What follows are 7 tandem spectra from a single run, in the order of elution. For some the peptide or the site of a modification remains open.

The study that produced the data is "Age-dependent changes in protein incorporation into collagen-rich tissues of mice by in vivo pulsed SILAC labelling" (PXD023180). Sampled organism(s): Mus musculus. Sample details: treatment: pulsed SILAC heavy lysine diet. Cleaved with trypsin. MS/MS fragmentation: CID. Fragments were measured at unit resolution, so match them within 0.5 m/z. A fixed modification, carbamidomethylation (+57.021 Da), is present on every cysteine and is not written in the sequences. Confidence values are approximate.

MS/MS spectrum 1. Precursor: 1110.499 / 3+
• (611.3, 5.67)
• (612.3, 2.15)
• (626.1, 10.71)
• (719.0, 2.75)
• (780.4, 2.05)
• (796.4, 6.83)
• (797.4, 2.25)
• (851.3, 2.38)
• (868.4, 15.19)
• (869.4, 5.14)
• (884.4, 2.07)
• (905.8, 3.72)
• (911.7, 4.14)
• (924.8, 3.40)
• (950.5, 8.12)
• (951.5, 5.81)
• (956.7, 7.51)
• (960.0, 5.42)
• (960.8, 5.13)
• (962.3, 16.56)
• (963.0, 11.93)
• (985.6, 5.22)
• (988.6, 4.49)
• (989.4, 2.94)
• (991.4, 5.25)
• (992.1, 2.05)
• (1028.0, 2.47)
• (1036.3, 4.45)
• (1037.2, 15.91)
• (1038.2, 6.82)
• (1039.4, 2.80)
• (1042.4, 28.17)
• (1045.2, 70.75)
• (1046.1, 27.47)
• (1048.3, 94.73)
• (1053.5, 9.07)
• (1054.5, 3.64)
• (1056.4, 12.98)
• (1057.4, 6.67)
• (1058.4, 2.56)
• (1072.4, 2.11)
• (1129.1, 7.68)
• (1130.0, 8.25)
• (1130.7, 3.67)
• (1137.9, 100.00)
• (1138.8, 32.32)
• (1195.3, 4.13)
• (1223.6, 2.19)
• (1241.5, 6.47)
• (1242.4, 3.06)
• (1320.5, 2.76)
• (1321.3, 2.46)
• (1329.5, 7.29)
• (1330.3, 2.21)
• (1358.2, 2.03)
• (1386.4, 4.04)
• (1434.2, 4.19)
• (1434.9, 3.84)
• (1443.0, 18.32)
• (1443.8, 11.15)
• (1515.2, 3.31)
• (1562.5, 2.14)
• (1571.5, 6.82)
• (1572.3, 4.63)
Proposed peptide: GMP[Oxidation]GSP[Oxidation]GGPGNDGKP[Oxidation]GPP[Oxidation]GSQGESGRP[Oxidation]GPP[Oxidation]GPSGPR
P(correct): 0.40
Other candidates: none
Interpreted peaks: 626.1: y13(2+); 780.4: y8; 911.7: y19(2+); 950.5: y10; 951.5: y10+i; 960.0: y20(2+); 962.3: y31(3+); 988.6: y21(2+); 1045.2: y22(2+); 1048.3: y34(3+); 1056.4: b12; 1057.4: b12+i; 1137.9: y24(2+); 1195.3: y25(2+); 1223.6: b14-H2O; 1241.5: b14; 1242.4: b14+i; 1386.4: y30(2+); 1443.0: y31(2+); 1571.5: y34(2+)

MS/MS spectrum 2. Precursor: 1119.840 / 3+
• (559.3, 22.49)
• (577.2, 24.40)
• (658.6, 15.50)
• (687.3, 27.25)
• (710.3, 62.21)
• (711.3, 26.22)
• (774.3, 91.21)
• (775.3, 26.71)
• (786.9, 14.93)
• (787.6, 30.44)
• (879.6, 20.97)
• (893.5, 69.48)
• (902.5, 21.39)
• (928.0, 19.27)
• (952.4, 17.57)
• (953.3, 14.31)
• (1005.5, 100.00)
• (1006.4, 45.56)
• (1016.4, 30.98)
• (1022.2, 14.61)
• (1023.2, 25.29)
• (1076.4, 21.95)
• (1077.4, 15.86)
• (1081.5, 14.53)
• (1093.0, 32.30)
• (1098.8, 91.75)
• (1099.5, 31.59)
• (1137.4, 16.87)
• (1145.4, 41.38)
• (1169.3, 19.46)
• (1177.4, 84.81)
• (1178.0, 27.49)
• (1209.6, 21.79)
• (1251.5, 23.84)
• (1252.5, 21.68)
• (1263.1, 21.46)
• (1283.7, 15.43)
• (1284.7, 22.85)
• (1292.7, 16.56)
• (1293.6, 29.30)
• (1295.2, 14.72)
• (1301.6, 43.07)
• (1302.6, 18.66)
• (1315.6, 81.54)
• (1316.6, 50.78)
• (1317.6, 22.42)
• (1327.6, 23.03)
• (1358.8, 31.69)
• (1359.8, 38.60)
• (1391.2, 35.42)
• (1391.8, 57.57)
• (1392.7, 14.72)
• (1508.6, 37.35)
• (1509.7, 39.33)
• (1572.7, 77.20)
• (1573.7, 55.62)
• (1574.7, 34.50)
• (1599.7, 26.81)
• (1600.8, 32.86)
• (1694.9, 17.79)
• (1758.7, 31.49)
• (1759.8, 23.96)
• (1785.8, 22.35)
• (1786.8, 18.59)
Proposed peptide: GFSGLDGAKGDAGPAGP[Oxidation]KGEP[Oxidation]GSP[Oxidation]GENGAP[Oxidation]GQM[Oxidation]GPR
P(correct): 0.15
Other candidates: GFSGLDGAKGDAGPAGP[Oxidation]KGEP[Oxidation]GSP[Oxidation]GENGAP[Oxidation]GQMGP[Oxidation]R (prob. 0.10); GFSGLDGAKGDAGP[Oxidation]AGPKGEP[Oxidation]GSP[Oxidation]GENGAP[Oxidation]GQM[Oxidation]GPR (prob. 0.10)
Positional isomers that this scan does not fully resolve.
Interpreted peaks, assuming the first: 559.3: b6-H2O; 577.2: b6; 658.6: y13(2+); 687.3: b8-H2O; 710.3: y22(3+); 774.3: y7; 775.3: y7+i; 786.9: y16(2+); 893.5: b20(2+); 902.5: y9; 928.0: y30(3+); 1005.5: b11; 1006.4: b11+i; 1016.4: y10; 1022.2: b23(2+); 1076.4: b12; 1077.4: b12+i; 1145.4: y11; 1177.4: y25(2+); 1263.1: y27(2+); 1283.7: b29-H2O(2+); 1292.7: b29(2+); 1301.6: b15; 1302.6: b15+i; 1315.6: y13; 1316.6: y13+i; 1358.8: b16; 1391.2: y30(2+); 1572.7: y16; 1573.7: y16+i; 1599.7: b18; 1600.8: b18+i; 1758.7: y18; 1759.8: y18+i; 1785.8: b20; 1786.8: b20+i

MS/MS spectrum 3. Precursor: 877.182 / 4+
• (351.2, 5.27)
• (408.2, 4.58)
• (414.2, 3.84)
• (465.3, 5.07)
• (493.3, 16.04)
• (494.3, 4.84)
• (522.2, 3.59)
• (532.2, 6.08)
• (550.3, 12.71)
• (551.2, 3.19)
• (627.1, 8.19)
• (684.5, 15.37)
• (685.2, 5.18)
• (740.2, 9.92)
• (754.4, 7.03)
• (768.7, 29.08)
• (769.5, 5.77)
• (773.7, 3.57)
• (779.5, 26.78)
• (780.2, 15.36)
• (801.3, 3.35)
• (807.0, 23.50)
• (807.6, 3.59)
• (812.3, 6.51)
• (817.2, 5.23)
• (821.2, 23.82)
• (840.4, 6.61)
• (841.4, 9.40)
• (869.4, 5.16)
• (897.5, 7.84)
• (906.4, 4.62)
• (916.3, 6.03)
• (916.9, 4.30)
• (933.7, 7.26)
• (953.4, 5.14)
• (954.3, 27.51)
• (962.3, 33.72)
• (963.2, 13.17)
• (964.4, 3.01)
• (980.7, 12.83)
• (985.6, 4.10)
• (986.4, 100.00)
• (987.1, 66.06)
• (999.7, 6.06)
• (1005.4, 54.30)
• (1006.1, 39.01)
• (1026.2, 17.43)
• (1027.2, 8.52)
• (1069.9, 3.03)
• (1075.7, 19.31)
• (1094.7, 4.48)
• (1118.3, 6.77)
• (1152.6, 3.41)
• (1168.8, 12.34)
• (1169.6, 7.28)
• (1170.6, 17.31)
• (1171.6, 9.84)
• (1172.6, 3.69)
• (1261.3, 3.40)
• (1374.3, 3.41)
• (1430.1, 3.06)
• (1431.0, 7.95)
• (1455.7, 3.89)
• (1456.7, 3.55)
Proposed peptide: GPAGPIGPP[Oxidation]GPAGQP[Oxidation]GDKGEGGSP[Oxidation]GLP[Oxidation]GIAGPRGGP[Oxidation]GER
P(correct): 0.65
Other candidates: none
Interpreted peaks: 465.3: a6; 493.3: b6; 494.3: b6+i; 532.2: b7-H2O; 550.3: b7; 551.2: b7+i; 627.1: y13(2+); 684.5: y22(3+); 768.7: y16(2+); 779.5: y25(3+); 817.2: b10; 821.2: b19(2+); 840.4: y18(2+); 841.4: y8; 962.3: y21(2+); 985.6: b12; 986.4: b23(2+) or y32(3+); 1005.4: y33(3+); 1026.2: y22(2+); 1152.6: b14-H2O; 1168.8: y25(2+); 1170.6: b14; 1171.6: b14+i; 1261.3: y27(2+); 1430.1: y31(2+); 1455.7: b17; 1456.7: b17+i

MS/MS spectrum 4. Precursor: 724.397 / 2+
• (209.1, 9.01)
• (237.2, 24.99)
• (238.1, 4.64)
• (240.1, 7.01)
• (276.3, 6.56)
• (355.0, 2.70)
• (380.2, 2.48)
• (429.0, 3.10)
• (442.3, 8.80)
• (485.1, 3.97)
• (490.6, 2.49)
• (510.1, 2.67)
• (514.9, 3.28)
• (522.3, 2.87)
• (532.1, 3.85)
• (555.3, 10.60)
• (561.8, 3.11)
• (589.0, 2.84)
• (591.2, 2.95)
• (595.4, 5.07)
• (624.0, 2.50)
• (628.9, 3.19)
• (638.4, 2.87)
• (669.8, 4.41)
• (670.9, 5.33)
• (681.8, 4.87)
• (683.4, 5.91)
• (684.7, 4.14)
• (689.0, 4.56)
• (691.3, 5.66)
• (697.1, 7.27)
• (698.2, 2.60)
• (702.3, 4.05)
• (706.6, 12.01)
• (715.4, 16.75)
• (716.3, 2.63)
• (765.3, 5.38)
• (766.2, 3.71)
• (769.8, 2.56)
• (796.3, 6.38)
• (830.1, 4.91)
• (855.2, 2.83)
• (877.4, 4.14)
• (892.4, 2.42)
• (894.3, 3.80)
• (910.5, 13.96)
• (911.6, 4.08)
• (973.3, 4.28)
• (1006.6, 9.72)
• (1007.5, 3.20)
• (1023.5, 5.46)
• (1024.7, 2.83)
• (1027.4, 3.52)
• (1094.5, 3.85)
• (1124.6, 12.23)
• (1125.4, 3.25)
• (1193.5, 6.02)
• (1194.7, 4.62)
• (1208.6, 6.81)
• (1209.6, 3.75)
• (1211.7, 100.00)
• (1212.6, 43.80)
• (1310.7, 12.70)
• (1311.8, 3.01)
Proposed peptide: HVSTLNIQLSDSK[Label:13C(6)]
P(correct): 0.99
Other candidates: none
Cleavages seen: 10 of 12
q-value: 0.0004
Order not fixed by the main ion series: S10-D11, S12-K13
Interpreted peaks: 209.1: a2; 237.2: b2; 240.1: y2; 442.3: y4; 555.3: y5; 683.4: y6; 715.4: parent-H2O(2+); 765.3: b7; 796.3: y7; 892.4: y8-H2O; 910.5: y8; 911.6: y8+i; 1006.6: b9; 1007.5: b9+i; 1023.5: y9; 1024.7: y9+i; 1124.6: y10; 1125.4: y10+i; 1208.6: b11; 1209.6: b11+i; 1211.7: y11; 1212.6: y11+i; 1310.7: y12; 1311.8: y12+i

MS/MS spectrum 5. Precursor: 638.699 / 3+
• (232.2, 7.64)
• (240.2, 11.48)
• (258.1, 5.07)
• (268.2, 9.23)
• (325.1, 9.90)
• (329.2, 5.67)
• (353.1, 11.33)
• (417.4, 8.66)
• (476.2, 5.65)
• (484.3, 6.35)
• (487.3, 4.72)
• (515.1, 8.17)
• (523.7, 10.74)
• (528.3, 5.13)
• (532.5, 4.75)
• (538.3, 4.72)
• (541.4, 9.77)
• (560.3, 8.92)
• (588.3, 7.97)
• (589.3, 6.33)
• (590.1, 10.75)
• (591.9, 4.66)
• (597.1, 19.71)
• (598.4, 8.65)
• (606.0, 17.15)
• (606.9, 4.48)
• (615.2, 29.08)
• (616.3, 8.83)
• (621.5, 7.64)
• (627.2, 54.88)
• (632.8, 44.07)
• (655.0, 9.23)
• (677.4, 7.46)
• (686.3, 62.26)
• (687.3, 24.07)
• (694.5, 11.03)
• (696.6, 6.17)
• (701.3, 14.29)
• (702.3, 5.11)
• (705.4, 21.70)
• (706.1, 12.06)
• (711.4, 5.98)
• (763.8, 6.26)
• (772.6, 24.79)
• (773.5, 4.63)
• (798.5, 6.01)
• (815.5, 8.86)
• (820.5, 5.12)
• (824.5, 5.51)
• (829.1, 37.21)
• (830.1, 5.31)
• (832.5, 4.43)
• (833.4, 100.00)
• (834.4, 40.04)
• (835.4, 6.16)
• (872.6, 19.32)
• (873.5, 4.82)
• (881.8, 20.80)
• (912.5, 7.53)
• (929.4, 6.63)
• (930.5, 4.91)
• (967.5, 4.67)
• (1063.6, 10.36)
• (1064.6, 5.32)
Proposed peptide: EQIK[Label:13C(6)]TLNNK[Label:13C(6)]FASFIDK[Label:13C(6)]
P(correct): 0.99
Other candidates: none
Cleavages seen: 10 of 15
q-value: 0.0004
Order not fixed by the main ion series: E1-Q2, L6-N8, K9-F10, F13-I14
Interpreted peaks: 258.1: b2; 268.2: y2; 353.1: b3-H2O; 417.4: b7(2+) or y7(2+); 484.3: y8(2+); 487.3: b4-H2O; 528.3: y4; 541.4: y9(2+) or b9(2+); 588.3: b5-H2O; 598.4: y10(2+) or y5-NH3; 606.0: b10-H2O(2+); 615.2: y5; 616.3: y5+i; 632.8: parent-H2O(3+); 655.0: y11(2+); 686.3: y6; 687.3: y6+i; 701.3: b6-H2O; 705.4: y12(2+); 772.6: y13(2+); 829.1: y14(2+); 833.4: y7 or b7; 872.6: b15-H2O(2+); 881.8: b15(2+); 929.4: b8-H2O; 967.5: y8; 1063.6: b9-H2O or y9-H2O

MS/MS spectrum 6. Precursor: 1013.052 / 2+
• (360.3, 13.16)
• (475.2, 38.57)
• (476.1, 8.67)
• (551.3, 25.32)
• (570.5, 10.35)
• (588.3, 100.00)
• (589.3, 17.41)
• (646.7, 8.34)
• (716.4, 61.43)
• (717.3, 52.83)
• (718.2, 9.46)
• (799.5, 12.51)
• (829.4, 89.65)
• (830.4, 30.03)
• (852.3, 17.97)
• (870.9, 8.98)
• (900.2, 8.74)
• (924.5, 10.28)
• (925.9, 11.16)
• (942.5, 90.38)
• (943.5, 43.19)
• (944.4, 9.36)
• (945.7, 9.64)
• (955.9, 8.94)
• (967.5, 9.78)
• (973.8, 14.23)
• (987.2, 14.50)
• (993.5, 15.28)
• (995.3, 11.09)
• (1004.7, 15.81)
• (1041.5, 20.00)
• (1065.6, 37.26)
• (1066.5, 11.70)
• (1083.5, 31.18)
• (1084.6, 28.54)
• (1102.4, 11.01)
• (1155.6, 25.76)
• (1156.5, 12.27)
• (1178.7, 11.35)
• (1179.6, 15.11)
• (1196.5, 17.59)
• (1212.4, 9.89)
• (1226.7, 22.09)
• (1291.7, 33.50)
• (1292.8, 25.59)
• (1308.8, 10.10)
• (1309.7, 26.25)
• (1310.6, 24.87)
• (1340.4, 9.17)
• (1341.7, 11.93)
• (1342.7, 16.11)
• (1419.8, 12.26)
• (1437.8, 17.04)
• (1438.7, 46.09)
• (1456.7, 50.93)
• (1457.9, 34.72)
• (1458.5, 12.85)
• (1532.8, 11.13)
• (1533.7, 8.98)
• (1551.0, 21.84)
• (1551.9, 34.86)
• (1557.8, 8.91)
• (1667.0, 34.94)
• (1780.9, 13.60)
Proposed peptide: ILAATVDN[Deamidated]ANVLLQIDNAR
P(correct): 0.98
Other candidates: none
Cleavages seen: 12 of 18
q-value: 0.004
Order not fixed by the main ion series: A3-V6, N17-R19
Interpreted peaks: 360.3: y3; 475.2: y4; 476.1: y4+i; 551.3: b6-H2O; 588.3: y5; 589.3: y5+i; 716.4: y6; 799.5: b8; 829.4: y7; 830.4: y7+i; 852.3: b9-H2O; 900.2: y17(2+); 924.5: y8-H2O; 942.5: y8; 943.5: y8+i; 967.5: b10-NH3; 1041.5: y9; 1065.6: b11-H2O; 1083.5: b11; 1155.6: y10; 1156.5: y10+i; 1178.7: b12-H2O; 1179.6: b12-NH3; 1196.5: b12; 1226.7: y11; 1291.7: b13-H2O; 1292.8: b13-H2O+i; 1309.7: b13; 1310.6: b13+i; 1341.7: y12; 1419.8: b14-H2O; 1437.8: b14; 1456.7: y13; 1457.9: y13+i; 1532.8: b15-H2O; 1533.7: b15-H2O+i; 1551.0: b15; 1780.9: y17-H2O

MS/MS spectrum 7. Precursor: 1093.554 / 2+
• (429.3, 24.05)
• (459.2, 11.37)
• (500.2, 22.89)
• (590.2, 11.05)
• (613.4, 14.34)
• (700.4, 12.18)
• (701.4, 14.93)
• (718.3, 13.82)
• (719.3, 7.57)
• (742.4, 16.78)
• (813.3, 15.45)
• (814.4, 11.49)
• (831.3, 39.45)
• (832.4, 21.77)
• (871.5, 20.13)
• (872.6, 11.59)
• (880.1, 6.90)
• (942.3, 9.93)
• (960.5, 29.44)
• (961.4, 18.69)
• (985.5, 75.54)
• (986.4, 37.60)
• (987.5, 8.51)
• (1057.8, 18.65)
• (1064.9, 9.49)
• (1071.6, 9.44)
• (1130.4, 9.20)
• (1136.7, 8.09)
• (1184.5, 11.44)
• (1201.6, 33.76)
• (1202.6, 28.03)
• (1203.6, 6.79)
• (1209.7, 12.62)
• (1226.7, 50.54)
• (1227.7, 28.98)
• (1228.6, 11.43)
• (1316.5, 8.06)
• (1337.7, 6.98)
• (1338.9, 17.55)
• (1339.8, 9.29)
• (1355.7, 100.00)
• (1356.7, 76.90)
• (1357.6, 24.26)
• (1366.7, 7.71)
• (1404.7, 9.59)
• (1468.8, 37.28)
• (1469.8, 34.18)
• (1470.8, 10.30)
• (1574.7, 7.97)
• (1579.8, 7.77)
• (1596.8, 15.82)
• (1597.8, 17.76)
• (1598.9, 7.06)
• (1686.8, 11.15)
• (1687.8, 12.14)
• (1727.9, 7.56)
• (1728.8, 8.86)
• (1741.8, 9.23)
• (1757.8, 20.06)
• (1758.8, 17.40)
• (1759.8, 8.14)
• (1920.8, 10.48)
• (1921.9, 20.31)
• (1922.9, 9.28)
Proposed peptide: TDLEMQIEQLNEELAYLK[Label:13C(6)]
P(correct): 0.99
Other candidates: none
Cleavages seen: 12 of 17
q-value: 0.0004
Order not fixed by the main ion series: T1-E4, Q9-L10, L17-K18
Interpreted peaks: 429.3: y3; 459.2: b4; 500.2: y4; 590.2: b5; 613.4: y5; 700.4: b6-H2O; 701.4: b6-NH3; 718.3: b6; 719.3: b6+i; 742.4: y6; 813.3: b7-H2O; 831.3: b7; 832.4: b7+i; 871.5: y7; 872.6: y7+i; 942.3: b8-H2O; 960.5: b8; 961.4: b8+i; 985.5: y8; 986.4: y8+i; 1184.5: b10-NH3; 1201.6: b10; 1202.6: b10+i; 1209.7: y10-NH3; 1226.7: y10; 1227.7: y10+i; 1337.7: y11-H2O; 1355.7: y11; 1356.7: y11+i; 1468.8: y12; 1469.8: y12+i; 1579.8: y13-NH3; 1596.8: y13; 1597.8: y13+i; 1686.8: b14; 1687.8: b14+i; 1727.9: y14; 1728.8: y14+i; 1757.8: b15; 1758.8: b15+i; 1920.8: b16